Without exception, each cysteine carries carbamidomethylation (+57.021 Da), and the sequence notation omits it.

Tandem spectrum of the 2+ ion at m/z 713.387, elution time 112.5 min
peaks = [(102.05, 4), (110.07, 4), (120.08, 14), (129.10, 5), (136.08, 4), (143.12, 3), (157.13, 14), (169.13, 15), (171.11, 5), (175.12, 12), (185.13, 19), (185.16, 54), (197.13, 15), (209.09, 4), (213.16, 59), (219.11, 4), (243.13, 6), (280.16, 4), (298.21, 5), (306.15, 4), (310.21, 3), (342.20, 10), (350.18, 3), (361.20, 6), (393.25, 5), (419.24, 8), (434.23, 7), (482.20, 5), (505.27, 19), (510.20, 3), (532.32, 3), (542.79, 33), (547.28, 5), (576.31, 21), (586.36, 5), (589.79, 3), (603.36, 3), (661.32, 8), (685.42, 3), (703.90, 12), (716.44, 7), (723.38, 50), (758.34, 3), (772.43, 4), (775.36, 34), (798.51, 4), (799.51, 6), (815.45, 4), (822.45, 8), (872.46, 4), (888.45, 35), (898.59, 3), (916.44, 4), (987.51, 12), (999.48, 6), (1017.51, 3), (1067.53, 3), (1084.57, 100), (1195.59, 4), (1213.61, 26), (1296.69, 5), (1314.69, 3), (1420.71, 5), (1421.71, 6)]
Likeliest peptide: VLEPVINNWWR [99%]
Modified residues: none; Share of listed intensity explained: 59%; Bond coverage: 9 of 10; Measured neutral mass: 1424.759 Da; Order not fixed by the main ion series: V1-L2
Ions assigned: 102.05 = imm(E), 169.13 = internal PV-CO, 175.12 = y1, 185.16 = a2, 197.13 = internal PV, 213.16 = b2, 243.13 = internal LE, 310.21 = internal PVI, 342.20 = b3, 361.20 = y2, 542.79 = y8^2+, 547.28 = y3, 661.32 = y4, 758.34 = y5-NH3, 775.36 = y5, 888.45 = y6, 987.51 = y7, 1067.53 = y8-NH3, 1084.57 = y8, 1195.59 = y9-H2O, 1213.61 = y9
Probably co-isolated: ALLPAHLPLDGDTVFAASTAR [z=3] - 185.13 = b2, 298.21 = b3, 434.23 = y4, 505.27 = y5, 576.31 = y6, 603.36 = b6, 716.44 = b7, 723.38 = y7, 822.45 = y8, 1314.69 = b13, 1420.71 = y14

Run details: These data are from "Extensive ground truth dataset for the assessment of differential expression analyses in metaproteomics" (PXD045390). FASP (pure cultures, matrix 1) or S-Trap (matrices 2, 3) lysis and tryptic digestion, C18 desalting; peptides mixed at defined ratios; 1 µg on 75 cm C18 nanoLC, 140 min gradient, Orbitrap Exploris 480 DDA top15. The enzyme used for digestion was trypsin. Instrument: Orbitrap Exploris 480; fragmentation: HCD.